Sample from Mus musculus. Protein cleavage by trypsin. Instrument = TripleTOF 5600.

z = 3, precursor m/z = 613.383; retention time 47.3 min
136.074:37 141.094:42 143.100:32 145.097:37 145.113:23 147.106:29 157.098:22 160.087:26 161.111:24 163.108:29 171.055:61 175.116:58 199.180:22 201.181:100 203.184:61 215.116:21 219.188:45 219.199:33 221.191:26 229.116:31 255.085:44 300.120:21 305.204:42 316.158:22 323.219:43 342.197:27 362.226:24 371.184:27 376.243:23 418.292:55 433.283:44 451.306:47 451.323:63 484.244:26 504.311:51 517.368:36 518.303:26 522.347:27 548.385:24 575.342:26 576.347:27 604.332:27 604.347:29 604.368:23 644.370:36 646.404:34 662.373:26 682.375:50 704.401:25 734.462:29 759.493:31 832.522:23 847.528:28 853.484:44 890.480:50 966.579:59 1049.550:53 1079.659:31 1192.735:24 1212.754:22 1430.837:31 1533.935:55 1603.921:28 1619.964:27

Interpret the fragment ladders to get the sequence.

Precursor (3+) at m/z 613.383: neutral mass 1837.127 Da.

In the y series, reading runs from the C-terminus and begins at water plus a proton (19.018):
y1 175.116: +156.098 = R
y(n) 853.484: +678.368 = an unread stretch
y(n) 966.579: +113.095 = L/I
y(n) 1079.659: +113.080 = L/I
y(n) 1192.735: +113.076 = L/I
From the last y ion to the whole peptide (MH+): 645.40 = an unread stretch

The b series goes from the N-terminus, and its starting value is a proton (1.007):
b1 418.292: +417.285 = L/I with the terminal +304.21
b2 517.368: +99.076 = V
b3 646.404: +129.036 = E
b4 759.493: +113.089 = L/I

These steps get as far as [+304.2054]-LVELLL[gap 678.368]R, leaving the gaps open. I and L are not distinguished.

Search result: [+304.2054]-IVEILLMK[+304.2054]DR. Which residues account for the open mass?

678.368: MK[+304.2054]D, 678.368 by calculation
Calculated mass 1837.132 Da; observed 1837.127 Da.

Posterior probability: 0.99
Assigned peaks: 175.116 [y1], 853.484 [y4], 966.579 [y5], 1079.659 [y6], 1192.735 [y7], 418.292 [b1], 517.368 [b2], 646.404 [b3], 759.493 [b4], 832.522 [b9 2+]